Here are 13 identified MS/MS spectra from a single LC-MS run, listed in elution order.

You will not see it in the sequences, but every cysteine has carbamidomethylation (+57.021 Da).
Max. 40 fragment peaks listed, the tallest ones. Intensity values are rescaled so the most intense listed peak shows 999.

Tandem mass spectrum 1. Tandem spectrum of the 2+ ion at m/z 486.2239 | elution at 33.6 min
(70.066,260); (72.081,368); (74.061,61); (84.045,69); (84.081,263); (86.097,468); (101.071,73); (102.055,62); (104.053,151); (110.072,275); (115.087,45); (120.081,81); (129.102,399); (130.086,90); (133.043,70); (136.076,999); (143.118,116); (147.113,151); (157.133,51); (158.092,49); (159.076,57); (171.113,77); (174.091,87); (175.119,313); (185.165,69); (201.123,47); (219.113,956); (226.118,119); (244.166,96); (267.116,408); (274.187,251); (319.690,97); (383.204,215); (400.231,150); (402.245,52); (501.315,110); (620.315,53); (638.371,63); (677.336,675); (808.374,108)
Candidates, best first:
  YMGGYPQR, 99%
Formula: C43H62N12O12S | Calculated monoisotopic mass: 970.4331 Da | Error: +0.2 ppm | Cleavages seen: 5 of 7 | Neutral mass: 970.433 Da
Labelled peaks:
(70.066,260) imm P; (72.081,368) ?; (74.061,61) ?; (84.045,69) imm Q-NH3; (84.081,263) ?; (86.097,468) ?; (101.071,73) imm Q; (102.055,62) ?; (104.053,151) imm M; (110.072,275) ?; (115.087,45) ?; (120.081,81) ?; (129.102,399) ?; (130.086,90) ?; (133.043,70) ?; (136.076,999) imm Y; (143.118,116) ?; (147.113,151) ?; (157.133,51) ?; (158.092,49) y1-NH3+; (159.076,57) ?; (171.113,77) ?; (174.091,87) ?; (175.119,313) y1+; (185.165,69) ?; (201.123,47) ?; (219.113,956) ?; (226.118,119) int. PQ; (244.166,96) ?; (267.116,408) a2+; (274.187,251) ?; (319.690,97) ?; (383.204,215) y3-NH3+; (400.231,150) y3+; (402.245,52) ?; (501.315,110) ?; (620.315,53) y5+; (638.371,63) ?; (677.336,675) y6+; (808.374,108) y7+

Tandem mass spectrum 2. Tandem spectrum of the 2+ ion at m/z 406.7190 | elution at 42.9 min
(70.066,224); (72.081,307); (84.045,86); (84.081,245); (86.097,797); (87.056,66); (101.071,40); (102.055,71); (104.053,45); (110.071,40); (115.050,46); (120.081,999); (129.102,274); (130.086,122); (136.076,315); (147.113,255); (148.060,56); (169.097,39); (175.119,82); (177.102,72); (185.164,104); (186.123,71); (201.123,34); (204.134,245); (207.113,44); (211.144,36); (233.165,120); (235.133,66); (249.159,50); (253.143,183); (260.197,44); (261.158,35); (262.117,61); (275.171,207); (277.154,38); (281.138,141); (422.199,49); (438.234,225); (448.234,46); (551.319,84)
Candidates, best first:
  GGFIYAGK, 99%
Formula: C39H57N9O10 | Calculated monoisotopic mass: 811.4228 Da | Error: +0.7 ppm | Cleavages seen: 6 of 7 | Neutral mass: 811.423 Da
Labelled peaks:
(70.066,224) ?; (72.081,307) ?; (84.045,86) ?; (84.081,245) imm K-NH3; (86.097,797) imm L/I; (87.056,66) a2+; (101.071,40) ?; (102.055,71) ?; (104.053,45) ?; (110.071,40) ?; (115.050,46) b2+; (120.081,999) imm F; (129.102,274) y1-H2O+; (130.086,122) y1-NH3+; (136.076,315) imm Y; (147.113,255) y1+; (148.060,56) ?; (169.097,39) ?; (175.119,82) ?; (177.102,72) ?; (185.164,104) ?; (186.123,71) y2-H2O+; (201.123,34) ?; (204.134,245) y2+; (207.113,44) ?; (211.144,36) ?; (233.165,120) int. FI-CO; (235.133,66) ?; (249.159,50) int. IY-CO; (253.143,183) ?; (260.197,44) ?; (261.158,35) int. FI; (262.117,61) b3+; (275.171,207) y3+; (277.154,38) int. IY; (281.138,141) ?; (422.199,49) ?; (438.234,225) y4+; (448.234,46) ?; (551.319,84) y5+

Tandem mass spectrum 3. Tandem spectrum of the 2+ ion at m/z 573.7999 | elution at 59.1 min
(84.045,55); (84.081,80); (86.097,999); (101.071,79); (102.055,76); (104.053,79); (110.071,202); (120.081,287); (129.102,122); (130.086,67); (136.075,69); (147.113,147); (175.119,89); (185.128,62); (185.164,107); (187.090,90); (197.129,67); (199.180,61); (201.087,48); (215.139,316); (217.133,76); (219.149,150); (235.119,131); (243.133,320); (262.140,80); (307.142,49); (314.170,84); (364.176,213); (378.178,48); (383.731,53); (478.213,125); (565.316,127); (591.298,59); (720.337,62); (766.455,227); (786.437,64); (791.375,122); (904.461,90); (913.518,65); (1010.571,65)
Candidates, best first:
  IEIAEISEDK, 99%
Formula: C49H83N11O20 | Calculated monoisotopic mass: 1145.5816 Da | Error: +3.2 ppm | Cleavages seen: 7 of 9 | Neutral mass: 1145.585 Da
Labelled peaks:
(84.045,55) imm E-H2O; (84.081,80) imm K-NH3; (86.097,999) imm L/I; (101.071,79) ?; (102.055,76) imm E; (104.053,79) ?; (110.071,202) ?; (120.081,287) ?; (129.102,122) y1-H2O+; (130.086,67) y1-NH3+; (136.075,69) ?; (147.113,147) y1+; (175.119,89) ?; (185.128,62) int. IA; (185.164,107) ?; (187.090,90) ?; (197.129,67) ?; (199.180,61) ?; (201.087,48) int. AE; (215.139,316) a2+; (217.133,76) ?; (219.149,150) ?; (235.119,131) ?; (243.133,320) b2+; (262.140,80) y2+; (307.142,49) ?; (314.170,84) int. EIA; (364.176,213) ?; (378.178,48) ?; (383.731,53) ?; (478.213,125) y4+; (565.316,127) ?; (591.298,59) y5+; (720.337,62) y6+; (766.455,227) ?; (786.437,64) ?; (791.375,122) y7+; (904.461,90) y8+; (913.518,65) ?; (1010.571,65) ?

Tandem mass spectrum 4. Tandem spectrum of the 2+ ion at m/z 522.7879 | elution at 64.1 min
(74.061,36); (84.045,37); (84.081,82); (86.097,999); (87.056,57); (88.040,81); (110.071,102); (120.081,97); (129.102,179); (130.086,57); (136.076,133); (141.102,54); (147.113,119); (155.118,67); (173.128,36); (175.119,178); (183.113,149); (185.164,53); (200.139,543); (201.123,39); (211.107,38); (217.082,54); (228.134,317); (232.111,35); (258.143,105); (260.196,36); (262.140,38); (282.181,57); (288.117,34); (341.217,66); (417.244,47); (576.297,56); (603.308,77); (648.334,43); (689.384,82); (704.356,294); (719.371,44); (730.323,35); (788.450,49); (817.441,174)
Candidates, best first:
  NLITGELER, 98%
Formula: C44H77N13O16 | Calculated monoisotopic mass: 1043.5611 Da | Error: +0.1 ppm | Cleavages seen: 5 of 8 | Neutral mass: 1043.561 Da
Labelled peaks:
(74.061,36) imm T; (84.045,37) imm E-H2O; (84.081,82) ?; (86.097,999) imm L/I; (87.056,57) a1+; (88.040,81) ?; (110.071,102) ?; (120.081,97) ?; (129.102,179) ?; (130.086,57) ?; (136.076,133) ?; (141.102,54) ?; (147.113,119) ?; (155.118,67) ?; (173.128,36) ?; (175.119,178) y1+; (183.113,149) ?; (185.164,53) ?; (200.139,543) a2+; (201.123,39) ?; (211.107,38) b2-NH3+; (217.082,54) ?; (228.134,317) b2+; (232.111,35) ?; (258.143,105) ?; (260.196,36) ?; (262.140,38) ?; (282.181,57) ?; (288.117,34) int. TGE; (341.217,66) b3+; (417.244,47) y3+; (576.297,56) ?; (603.308,77) y5+; (648.334,43) ?; (689.384,82) ?; (704.356,294) y6+; (719.371,44) ?; (730.323,35) ?; (788.450,49) ?; (817.441,174) y7+

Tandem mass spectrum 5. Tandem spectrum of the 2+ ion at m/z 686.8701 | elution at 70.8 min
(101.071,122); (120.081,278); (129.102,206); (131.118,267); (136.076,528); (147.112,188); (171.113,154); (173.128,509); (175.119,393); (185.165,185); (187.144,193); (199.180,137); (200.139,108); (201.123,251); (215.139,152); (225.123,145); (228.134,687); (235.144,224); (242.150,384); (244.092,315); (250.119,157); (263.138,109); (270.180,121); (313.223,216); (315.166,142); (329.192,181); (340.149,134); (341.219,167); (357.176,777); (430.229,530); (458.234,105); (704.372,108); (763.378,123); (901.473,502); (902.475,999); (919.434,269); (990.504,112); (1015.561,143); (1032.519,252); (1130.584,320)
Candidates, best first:
  GGLILTNDEELAK, 90%
Formula: C59H101N15O22 | Calculated monoisotopic mass: 1371.7246 Da | Error: +0.8 ppm | Cleavages seen: 4 of 12 | Neutral mass: 1371.726 Da
Labelled peaks:
(101.071,122) ?; (120.081,278) ?; (129.102,206) y1-H2O+; (131.118,267) ?; (136.076,528) ?; (147.112,188) y1+; (171.113,154) ?; (173.128,509) ?; (175.119,393) ?; (185.165,185) ?; (187.144,193) ?; (199.180,137) ?; (200.139,108) a3+; (201.123,251) y2-NH3+; (215.139,152) ?; (225.123,145) ?; (228.134,687) b3+; (235.144,224) ?; (242.150,384) ?; (244.092,315) ?; (250.119,157) ?; (263.138,109) ?; (270.180,121) ?; (313.223,216) y3-H2O+; (315.166,142) ?; (329.192,181) ?; (340.149,134) ?; (341.219,167) b4+; (357.176,777) ?; (430.229,530) ?; (458.234,105) ?; (704.372,108) ?; (763.378,123) ?; (901.473,502) ?; (902.475,999) ?; (919.434,269) y8+; (990.504,112) ?; (1015.561,143) ?; (1032.519,252) y9+; (1130.584,320) ?

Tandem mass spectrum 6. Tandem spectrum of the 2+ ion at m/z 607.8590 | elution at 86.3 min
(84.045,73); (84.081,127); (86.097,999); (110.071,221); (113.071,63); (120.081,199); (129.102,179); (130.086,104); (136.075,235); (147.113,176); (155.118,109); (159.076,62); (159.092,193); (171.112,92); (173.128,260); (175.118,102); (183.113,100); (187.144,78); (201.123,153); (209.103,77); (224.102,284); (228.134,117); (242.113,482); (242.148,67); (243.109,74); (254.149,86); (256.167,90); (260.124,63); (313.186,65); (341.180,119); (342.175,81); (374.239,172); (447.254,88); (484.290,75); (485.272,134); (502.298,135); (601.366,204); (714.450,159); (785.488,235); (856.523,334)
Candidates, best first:
  ASTVAALVQNLK, 99%
Formula: C53H95N15O17 | Calculated monoisotopic mass: 1213.7030 Da | Error: +0.3 ppm | Cleavages seen: 9 of 11 | Neutral mass: 1213.703 Da
Labelled peaks:
(84.045,73) imm Q-NH3; (84.081,127) imm K-NH3; (86.097,999) imm L/I; (110.071,221) ?; (113.071,63) ?; (120.081,199) ?; (129.102,179) y1-H2O+; (130.086,104) y1-NH3+; (136.075,235) ?; (147.113,176) y1+; (155.118,109) ?; (159.076,62) b2+; (159.092,193) ?; (171.112,92) int. VA; (173.128,260) int. TV-CO; (175.118,102) ?; (183.113,100) int. TV-H2O; (187.144,78) ?; (201.123,153) int. TV; (209.103,77) ?; (224.102,284) ?; (228.134,117) int. VQ; (242.113,482) b3-H2O+; (242.148,67) int. VAA; (243.109,74) int. QN; (254.149,86) ?; (256.167,90) int. AAL; (260.124,63) b3+; (313.186,65) ?; (341.180,119) b4-H2O+; (342.175,81) int. VQN; (374.239,172) y3+; (447.254,88) ?; (484.290,75) y4-H2O+; (485.272,134) y4-NH3+; (502.298,135) y4+; (601.366,204) y5+; (714.450,159) y6+; (785.488,235) y7+; (856.523,334) y8+

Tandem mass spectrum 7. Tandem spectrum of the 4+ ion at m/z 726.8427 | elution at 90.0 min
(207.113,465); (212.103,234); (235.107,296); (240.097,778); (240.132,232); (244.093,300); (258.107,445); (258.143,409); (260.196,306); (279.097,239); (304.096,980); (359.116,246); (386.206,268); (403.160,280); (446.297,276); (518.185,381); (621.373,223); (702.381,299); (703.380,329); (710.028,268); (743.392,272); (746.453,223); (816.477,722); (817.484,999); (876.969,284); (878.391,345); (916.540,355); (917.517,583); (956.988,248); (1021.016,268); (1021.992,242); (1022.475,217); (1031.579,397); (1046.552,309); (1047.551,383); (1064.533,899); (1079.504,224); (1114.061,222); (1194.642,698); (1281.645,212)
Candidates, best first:
  MGDADGMVSGACHSTADTLRPCLQILK, 90%
Formula: C118H198N36O41S4 | Calculated monoisotopic mass: 2903.3398 Da | Error: +0.6 ppm | Cleavages seen: 8 of 26 | Neutral mass: 2903.342 Da
Labelled peaks:
(207.113,465) ?; (212.103,234) ?; (235.107,296) ?; (240.097,778) ?; (240.132,232) ?; (244.093,300) int. GDA; (258.107,445) ?; (258.143,409) ?; (260.196,306) y2+; (279.097,239) ?; (304.096,980) b3+; (359.116,246) int. GDAD; (386.206,268) ?; (403.160,280) ?; (446.297,276) ?; (518.185,381) ?; (621.373,223) y10++; (702.381,299) ?; (703.380,329) ?; (710.028,268) y19+++; (743.392,272) ?; (746.453,223) ?; (816.477,722) ?; (817.484,999) ?; (876.969,284) y15++; (878.391,345) ?; (916.540,355) ?; (917.517,583) ?; (956.988,248) y16++; (1021.016,268) y18++; (1021.992,242) ?; (1022.475,217) ?; (1031.579,397) ?; (1046.552,309) ?; (1047.551,383) ?; (1064.533,899) y19++; (1079.504,224) ?; (1114.061,222) y20++; (1194.642,698) ?; (1281.645,212) ?

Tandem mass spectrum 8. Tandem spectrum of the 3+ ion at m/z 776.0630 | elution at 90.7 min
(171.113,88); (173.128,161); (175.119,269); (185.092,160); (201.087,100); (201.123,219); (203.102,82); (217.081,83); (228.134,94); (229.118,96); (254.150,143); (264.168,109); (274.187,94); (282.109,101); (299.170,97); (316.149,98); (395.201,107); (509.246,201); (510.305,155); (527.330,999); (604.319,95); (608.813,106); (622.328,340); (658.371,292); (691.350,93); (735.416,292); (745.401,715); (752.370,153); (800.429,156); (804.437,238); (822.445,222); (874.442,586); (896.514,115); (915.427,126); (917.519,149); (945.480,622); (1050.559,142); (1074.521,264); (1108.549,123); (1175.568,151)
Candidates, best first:
  VSHANILSIDTTEAESMPGVVR, 99%
Formula: C98H164N28O35S | Calculated monoisotopic mass: 2325.1635 Da | Error: +1.6 ppm | Cleavages seen: 15 of 21 | Neutral mass: 2325.167 Da
Labelled peaks:
(171.113,88) ?; (173.128,161) int. LS-CO; (175.119,269) y1+; (185.092,160) int. TT-H2O; (201.087,100) int. EA; (201.123,219) int. LS; (203.102,82) int. TT; (217.081,83) int. DT; (228.134,94) int. NI; (229.118,96) int. ID; (254.150,143) int. PGV; (264.168,109) y5++; (274.187,94) y2+; (282.109,101) ?; (299.170,97) int. ANI; (316.149,98) int. SID; (395.201,107) b4+; (509.246,201) b5+; (510.305,155) y5-NH3+; (527.330,999) y5+; (604.319,95) b6-H2O+; (608.813,106) ?; (622.328,340) b6+; (658.371,292) y6+; (691.350,93) b13++; (735.416,292) b7+; (745.401,715) y7+; (752.370,153) ?; (800.429,156) ?; (804.437,238) b8-H2O+; (822.445,222) b8+; (874.442,586) y8+; (896.514,115) ?; (915.427,126) ?; (917.519,149) b9-H2O+; (945.480,622) y9+; (1050.559,142) b10+; (1074.521,264) y10+; (1108.549,123) ?; (1175.568,151) y11+

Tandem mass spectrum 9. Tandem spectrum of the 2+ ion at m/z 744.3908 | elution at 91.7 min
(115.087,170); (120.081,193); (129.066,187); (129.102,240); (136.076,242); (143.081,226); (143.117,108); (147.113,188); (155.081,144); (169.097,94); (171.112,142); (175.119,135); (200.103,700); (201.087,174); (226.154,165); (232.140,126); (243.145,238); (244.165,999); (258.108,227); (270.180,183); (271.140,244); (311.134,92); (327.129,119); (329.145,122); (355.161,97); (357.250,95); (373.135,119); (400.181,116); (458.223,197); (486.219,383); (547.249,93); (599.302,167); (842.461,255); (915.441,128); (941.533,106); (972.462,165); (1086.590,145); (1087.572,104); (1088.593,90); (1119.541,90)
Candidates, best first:
  AAGAEFVGAEDLIPK, 99%
Formula: C67H106N16O22 | Calculated monoisotopic mass: 1486.7668 Da | Error: +0.2 ppm | Cleavages seen: 9 of 14 | Neutral mass: 1486.767 Da
Labelled peaks:
(115.087,170) a2+; (120.081,193) imm F; (129.066,187) int. AG; (129.102,240) y1-H2O+; (136.076,242) ?; (143.081,226) b2+; (143.117,108) ?; (147.113,188) y1+; (155.081,144) ?; (169.097,94) ?; (171.112,142) ?; (175.119,135) ?; (200.103,700) b3+; (201.087,174) int. AE; (226.154,165) y2-H2O+; (232.140,126) ?; (243.145,238) a4+; (244.165,999) y2+; (258.108,227) int. GAE; (270.180,183) ?; (271.140,244) b4+; (311.134,92) ?; (327.129,119) ?; (329.145,122) int. AGAE; (355.161,97) ?; (357.250,95) y3+; (373.135,119) int. GAED; (400.181,116) b5+; (458.223,197) ?; (486.219,383) ?; (547.249,93) b6+; (599.302,167) ?; (842.461,255) y8+; (915.441,128) ?; (941.533,106) y9+; (972.462,165) ?; (1086.590,145) ?; (1087.572,104) ?; (1088.593,90) y10+; (1119.541,90) ?

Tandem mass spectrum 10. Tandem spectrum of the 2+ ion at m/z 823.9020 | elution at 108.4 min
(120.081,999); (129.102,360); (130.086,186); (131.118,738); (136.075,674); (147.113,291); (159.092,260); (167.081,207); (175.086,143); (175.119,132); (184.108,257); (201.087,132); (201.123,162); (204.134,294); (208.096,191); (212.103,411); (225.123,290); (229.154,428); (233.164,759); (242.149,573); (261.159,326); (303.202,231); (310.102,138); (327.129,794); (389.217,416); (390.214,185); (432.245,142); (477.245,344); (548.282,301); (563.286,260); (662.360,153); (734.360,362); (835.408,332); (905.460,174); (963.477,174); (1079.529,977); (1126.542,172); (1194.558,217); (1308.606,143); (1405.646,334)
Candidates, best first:
  LQPNDPFTWASGWK, 99%
Formula: C78H107N19O21 | Calculated monoisotopic mass: 1645.7889 Da | Error: +0.3 ppm | Cleavages seen: 10 of 13 | Neutral mass: 1645.789 Da
Labelled peaks:
(120.081,999) imm F; (129.102,360) y1-H2O+; (130.086,186) y1-NH3+; (131.118,738) ?; (136.075,674) ?; (147.113,291) y1+; (159.092,260) imm W; (167.081,207) ?; (175.086,143) ?; (175.119,132) ?; (184.108,257) int. PN-CO; (201.087,132) ?; (201.123,162) ?; (204.134,294) ?; (208.096,191) ?; (212.103,411) int. PN; (225.123,290) b2-NH3+; (229.154,428) ?; (233.164,759) ?; (242.149,573) b2+; (261.159,326) ?; (303.202,231) ?; (310.102,138) ?; (327.129,794) int. PND; (389.217,416) ?; (390.214,185) y3+; (432.245,142) ?; (477.245,344) y4+; (548.282,301) y5+; (563.286,260) ?; (662.360,153) ?; (734.360,362) y6+; (835.408,332) y7+; (905.460,174) ?; (963.477,174) ?; (1079.529,977) y9+; (1126.542,172) ?; (1194.558,217) y10+; (1308.606,143) y11+; (1405.646,334) y12+

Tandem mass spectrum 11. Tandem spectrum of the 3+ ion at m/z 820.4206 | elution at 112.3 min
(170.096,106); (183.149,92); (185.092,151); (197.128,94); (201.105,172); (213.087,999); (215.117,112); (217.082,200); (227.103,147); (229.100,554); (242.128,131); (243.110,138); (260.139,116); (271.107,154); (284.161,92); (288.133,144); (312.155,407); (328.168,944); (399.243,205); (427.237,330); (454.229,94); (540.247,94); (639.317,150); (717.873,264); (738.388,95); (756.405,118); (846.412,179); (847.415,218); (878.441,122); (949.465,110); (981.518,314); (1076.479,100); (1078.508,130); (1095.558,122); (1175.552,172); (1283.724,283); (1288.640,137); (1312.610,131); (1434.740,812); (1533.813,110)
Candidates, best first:
  WTPDVPMVVPEINPQHMEVIK, 90%
Formula: C112H175N27O31S2 | Calculated monoisotopic mass: 2458.2389 Da | Error: +0.4 ppm | Cleavages seen: 6 of 20 | Neutral mass: 2458.240 Da
Labelled peaks:
(170.096,106) ?; (183.149,92) ?; (185.092,151) ?; (197.128,94) ?; (201.105,172) ?; (213.087,999) ?; (215.117,112) ?; (217.082,200) ?; (227.103,147) ?; (229.100,554) ?; (242.128,131) ?; (243.110,138) ?; (260.139,116) a2+; (271.107,154) ?; (284.161,92) ?; (288.133,144) b2+; (312.155,407) int. PDV; (328.168,944) int. VPM; (399.243,205) ?; (427.237,330) int. VPMV; (454.229,94) int. PEIN; (540.247,94) int. PDVPM; (639.317,150) int. PDVPMV; (717.873,264) y12++; (738.388,95) y6-H2O+; (756.405,118) y6+; (846.412,179) ?; (847.415,218) ?; (878.441,122) ?; (949.465,110) ?; (981.518,314) y8+; (1076.479,100) ?; (1078.508,130) ?; (1095.558,122) y9+; (1175.552,172) ?; (1283.724,283) ?; (1288.640,137) ?; (1312.610,131) ?; (1434.740,812) y12+; (1533.813,110) y13+

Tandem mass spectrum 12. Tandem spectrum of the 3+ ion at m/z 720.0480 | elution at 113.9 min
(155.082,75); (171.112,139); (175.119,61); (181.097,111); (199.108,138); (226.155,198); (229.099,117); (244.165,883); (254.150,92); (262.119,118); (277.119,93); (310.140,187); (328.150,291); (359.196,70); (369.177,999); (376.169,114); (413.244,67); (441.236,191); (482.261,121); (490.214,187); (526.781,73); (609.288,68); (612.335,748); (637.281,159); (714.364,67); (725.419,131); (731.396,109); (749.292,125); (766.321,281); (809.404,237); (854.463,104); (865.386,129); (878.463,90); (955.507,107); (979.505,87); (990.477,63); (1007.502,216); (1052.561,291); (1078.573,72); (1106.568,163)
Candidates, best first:
  KIPMFNFEVPTELPGVDPK, 99%
Formula: C101H156N22O28S | Calculated monoisotopic mass: 2157.1180 Da | Error: +1.9 ppm | Cleavages seen: 10 of 18 | Neutral mass: 2157.122 Da
Labelled peaks:
(155.082,75) int. PG; (171.112,139) int. PT-CO; (175.119,61) ?; (181.097,111) int. PT-H2O; (199.108,138) int. PT; (226.155,198) y2-H2O+; (229.099,117) int. PM; (244.165,883) y2+; (254.150,92) int. PGV; (262.119,118) int. FN; (277.119,93) int. FE; (310.140,187) int. PTE-H2O; (328.150,291) int. PTE; (359.196,70) y3+; (369.177,999) int. PGVD; (376.169,114) int. PMF; (413.244,67) ?; (441.236,191) y4-NH3+; (482.261,121) ?; (490.214,187) int. PMFN; (526.781,73) y10++; (609.288,68) ?; (612.335,748) y6+; (637.281,159) int. PMFNF; (714.364,67) y13++; (725.419,131) y7+; (731.396,109) b6+; (749.292,125) ?; (766.321,281) int. PMFNFE; (809.404,237) ?; (854.463,104) y8+; (865.386,129) ?; (878.463,90) b7+; (955.507,107) y9+; (979.505,87) a8+; (990.477,63) b8-NH3+; (1007.502,216) b8+; (1052.561,291) y10+; (1078.573,72) a9+; (1106.568,163) b9+

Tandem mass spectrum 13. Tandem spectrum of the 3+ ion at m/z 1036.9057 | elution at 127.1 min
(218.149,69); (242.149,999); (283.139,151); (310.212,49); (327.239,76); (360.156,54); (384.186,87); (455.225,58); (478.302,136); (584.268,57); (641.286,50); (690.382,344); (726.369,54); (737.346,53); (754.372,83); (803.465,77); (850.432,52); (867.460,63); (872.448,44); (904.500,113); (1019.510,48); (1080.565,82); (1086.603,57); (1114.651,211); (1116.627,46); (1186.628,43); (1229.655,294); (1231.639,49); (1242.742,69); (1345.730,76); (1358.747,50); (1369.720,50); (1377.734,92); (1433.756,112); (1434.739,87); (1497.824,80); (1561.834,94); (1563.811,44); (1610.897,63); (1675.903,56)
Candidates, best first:
  GIALPANTAEGLLNVIGM(+15.99)DKPLTLPDFLAK, 90%
Formula: C141H234N34O42S | Calculated monoisotopic mass: 3107.6941 Da | Error: +0.4 ppm | Cleavages seen: 9 of 29 | Neutral mass: 3107.695 Da
Labelled peaks:
(218.149,69) y2+; (242.149,999) b3+; (283.139,151) int. PAN; (310.212,49) ?; (327.239,76) ?; (360.156,54) int. PDF; (384.186,87) int. PANT; (455.225,58) int. PANTA; (478.302,136) y4+; (584.268,57) int. PANTAE; (641.286,50) ?; (690.382,344) y6+; (726.369,54) ?; (737.346,53) ?; (754.372,83) ?; (803.465,77) y7+; (850.432,52) ?; (867.460,63) ?; (872.448,44) ?; (904.500,113) ?; (1019.510,48) ?; (1080.565,82) ?; (1086.603,57) ?; (1114.651,211) y10+; (1116.627,46) ?; (1186.628,43) ?; (1229.655,294) ?; (1231.639,49) ?; (1242.742,69) y11+; (1345.730,76) ?; (1358.747,50) ?; (1369.720,50) ?; (1377.734,92) y26++; (1433.756,112) ?; (1434.739,87) ?; (1497.824,80) y14-CH4SO+; (1561.834,94) y14+; (1563.811,44) ?; (1610.897,63) ?; (1675.903,56) ?

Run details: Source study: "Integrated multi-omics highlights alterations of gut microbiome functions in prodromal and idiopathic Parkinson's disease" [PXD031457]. Digestion protease: trypsin. The data come from Q Exactive HF.